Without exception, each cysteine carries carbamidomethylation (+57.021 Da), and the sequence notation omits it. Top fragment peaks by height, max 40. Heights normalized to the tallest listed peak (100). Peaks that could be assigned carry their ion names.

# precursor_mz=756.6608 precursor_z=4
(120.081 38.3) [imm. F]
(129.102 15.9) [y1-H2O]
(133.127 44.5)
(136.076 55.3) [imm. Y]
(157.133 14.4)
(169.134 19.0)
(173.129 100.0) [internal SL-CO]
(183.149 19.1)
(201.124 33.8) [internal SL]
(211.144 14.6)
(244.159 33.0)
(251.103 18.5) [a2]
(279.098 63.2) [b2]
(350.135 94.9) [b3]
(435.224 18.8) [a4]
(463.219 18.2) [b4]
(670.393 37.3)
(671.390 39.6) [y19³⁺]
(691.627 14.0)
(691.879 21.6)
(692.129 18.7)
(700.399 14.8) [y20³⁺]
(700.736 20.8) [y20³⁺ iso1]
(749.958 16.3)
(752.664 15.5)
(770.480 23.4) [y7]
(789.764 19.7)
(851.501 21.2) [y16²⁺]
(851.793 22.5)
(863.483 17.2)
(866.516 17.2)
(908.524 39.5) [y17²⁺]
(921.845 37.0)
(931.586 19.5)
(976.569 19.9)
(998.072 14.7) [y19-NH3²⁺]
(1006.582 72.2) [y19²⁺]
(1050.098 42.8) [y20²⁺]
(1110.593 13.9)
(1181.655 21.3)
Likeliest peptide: YDAIFDSLSPVNGFLSGDKVKPVLLNSK
How sure: high
Modified residues: none; Mass error: +4.1 ppm; Intensity explained: 62%; Cleavages seen: 8 of 27; Source protein: Epidermal growth factor receptor substrate 15 (EPS15, P42566); Residues: 132-159; Precursor neutral mass: 3022.614 Da; Order taken from the database: Y1-D2, F5-L8, P10-V11, G13-K21, P22-K28

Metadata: Organism(s): Homo sapiens. Digestion enzyme: trypsin. Fragment ions were generated by HCD.